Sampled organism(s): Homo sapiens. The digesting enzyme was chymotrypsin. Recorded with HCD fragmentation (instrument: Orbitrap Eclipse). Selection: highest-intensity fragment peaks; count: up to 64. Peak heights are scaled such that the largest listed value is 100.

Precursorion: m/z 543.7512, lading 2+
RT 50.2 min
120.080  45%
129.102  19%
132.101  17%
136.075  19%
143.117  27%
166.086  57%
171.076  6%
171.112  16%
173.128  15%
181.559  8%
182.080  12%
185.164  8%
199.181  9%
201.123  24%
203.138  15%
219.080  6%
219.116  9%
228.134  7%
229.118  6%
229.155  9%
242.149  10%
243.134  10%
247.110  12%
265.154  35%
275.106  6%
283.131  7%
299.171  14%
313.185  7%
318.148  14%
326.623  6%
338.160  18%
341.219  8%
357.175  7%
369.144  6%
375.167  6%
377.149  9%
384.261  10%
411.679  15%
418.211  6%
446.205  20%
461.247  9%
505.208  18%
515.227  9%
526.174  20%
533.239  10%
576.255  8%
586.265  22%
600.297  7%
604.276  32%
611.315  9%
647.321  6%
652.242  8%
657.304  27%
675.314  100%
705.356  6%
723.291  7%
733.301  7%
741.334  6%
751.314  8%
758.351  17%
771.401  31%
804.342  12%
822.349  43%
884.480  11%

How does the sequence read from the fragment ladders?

Precursor (2+) at m/z 543.7512: neutral mass 1085.488 Da.

b series from the N-terminal end, starting value H+ (1.007):
b2 171.112: +170.105 = perhaps A + V, or G + L/I (order unknown)
b3 318.148: +147.036 = M(+15.99)
b4 375.167: +57.019 = G
b5 446.205: +71.038 = A
b6 533.239: +87.034 = S
b7 604.276: +71.037 = A
b8 675.314: +71.038 = A
b9 822.349: +147.035 = M(+15.99)
Last b ion to whole peptide (MH+, less water): 246.14 = perhaps F + V (order unknown)

That gives {170.105}M[Oxidation]GASAAM[Oxidation]{246.14}; these steps do not settle the rest.

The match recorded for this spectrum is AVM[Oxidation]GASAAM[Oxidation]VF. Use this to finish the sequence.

170.105 Da is AV, whose residues add up to 170.106.
246.14 Da is VF, whose residues add up to 246.137.
The whole peptide comes to 1085.489 Da, against 1085.488 measured.

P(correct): 0.99
Identified fragments: 166.086 y1 +F, 265.154 y2 +V, 171.112 b2 +AV, 318.148 b3 +M[Oxidation], 375.167 b4 +G, 446.205 b5 +A, 533.239 b6 +S, 604.276 b7 +A, 675.314 b8 +A, 822.349 b9 +M[Oxidation], 705.356 y8-CH4SO, 515.227 b6-H2O, 586.265 b7-H2O, 611.315 b8-CH4SO, 657.304 b8-H2O, 758.351 b9-CH4SO, 804.342 b9-H2O, 143.117 a2, 418.211 a5, 647.321 a8, 219.080 int(AM[Oxidation]), 219.116 int(VM[Oxidation]-CO), 247.110 int(VM[Oxidation]), 377.149 int(SAAM[Oxidation]), 120.080 imm F